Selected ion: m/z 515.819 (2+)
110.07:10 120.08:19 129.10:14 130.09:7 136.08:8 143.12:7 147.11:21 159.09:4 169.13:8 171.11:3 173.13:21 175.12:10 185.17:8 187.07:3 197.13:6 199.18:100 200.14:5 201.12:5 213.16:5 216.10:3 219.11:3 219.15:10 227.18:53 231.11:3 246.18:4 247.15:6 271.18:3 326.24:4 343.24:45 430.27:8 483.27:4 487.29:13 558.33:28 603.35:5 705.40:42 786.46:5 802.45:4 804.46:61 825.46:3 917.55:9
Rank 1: IIVFAGSPVK (99%)
Formula: C50H83N11O12
Share of listed intensity explained: 83%
Stretches of unproven order: none
What each peak is: Imm-F = 120.08, y1-H2O = 129.10, y1-NH3 = 130.09, y1 = 147.11, int PV-CO = 169.13, int IV-CO = 185.17, int PV = 197.13, a2 = 199.18, int IV = 213.16, int AGS = 216.10, int FA = 219.11, int VF-CO = 219.15, b2 = 227.18, y2 = 246.18, int VF = 247.15, b3 = 326.24, y3 = 343.24, y4 = 430.27, y5 = 487.29, y6 = 558.33, y7 = 705.40, y8-H2O = 786.46, y8 = 804.46, y9 = 917.55

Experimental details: Proteins were digested with trypsin. Fragmentation method: HCD.